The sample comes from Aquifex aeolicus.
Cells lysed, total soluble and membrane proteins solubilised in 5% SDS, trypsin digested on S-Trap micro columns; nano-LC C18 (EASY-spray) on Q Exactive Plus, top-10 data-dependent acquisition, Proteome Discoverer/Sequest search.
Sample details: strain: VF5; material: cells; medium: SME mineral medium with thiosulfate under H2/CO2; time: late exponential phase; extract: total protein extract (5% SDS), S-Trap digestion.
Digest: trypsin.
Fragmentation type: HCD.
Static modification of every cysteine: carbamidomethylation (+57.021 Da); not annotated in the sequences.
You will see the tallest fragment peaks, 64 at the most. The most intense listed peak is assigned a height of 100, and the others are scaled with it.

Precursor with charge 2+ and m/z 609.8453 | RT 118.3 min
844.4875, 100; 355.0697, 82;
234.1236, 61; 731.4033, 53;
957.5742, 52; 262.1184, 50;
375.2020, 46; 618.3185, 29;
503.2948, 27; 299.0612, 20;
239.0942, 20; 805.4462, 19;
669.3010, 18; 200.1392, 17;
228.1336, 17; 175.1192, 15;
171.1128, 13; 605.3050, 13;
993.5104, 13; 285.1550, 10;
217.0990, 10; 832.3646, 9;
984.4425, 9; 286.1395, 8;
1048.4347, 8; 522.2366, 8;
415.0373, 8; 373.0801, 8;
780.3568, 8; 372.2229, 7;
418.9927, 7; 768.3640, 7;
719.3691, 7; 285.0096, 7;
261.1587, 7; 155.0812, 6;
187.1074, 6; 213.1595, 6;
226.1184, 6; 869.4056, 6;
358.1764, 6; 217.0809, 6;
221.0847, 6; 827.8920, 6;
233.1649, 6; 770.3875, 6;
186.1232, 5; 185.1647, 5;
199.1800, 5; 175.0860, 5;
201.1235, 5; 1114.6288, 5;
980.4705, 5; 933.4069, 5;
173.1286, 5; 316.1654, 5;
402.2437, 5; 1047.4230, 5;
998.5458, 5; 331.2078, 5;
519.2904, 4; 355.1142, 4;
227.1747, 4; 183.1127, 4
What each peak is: 175.1192 y1 +R, 331.2078 y3 +GV, 402.2437 y4 +A, 503.2948 y5 +T, 618.3185 y6 +D, 731.4033 y7 +I, 844.4875 y8 +L, 957.5742 y9 +I, 262.1184 b2 +NF, 375.2020 b3 +I, 358.1764 b3-NH3, 234.1236 a2, 199.1800 IL-CO internal, 217.0809 DT internal, 227.1747 IL internal, 228.1336 AGV internal, 233.1649 FI-CO internal, 261.1587 FI internal
Likeliest peptide: NFILIDTAGVR
Match probability: 99%
PTMs: none
Chemical formula: C55H91N15O16
Monoisotopic mass: 1217.6768 Da
Intensity explained: 52%
Cleavages seen: 8 of 10
Measured neutral mass: 1217.676 Da
Order taken from the database: N1-F2, G9-V10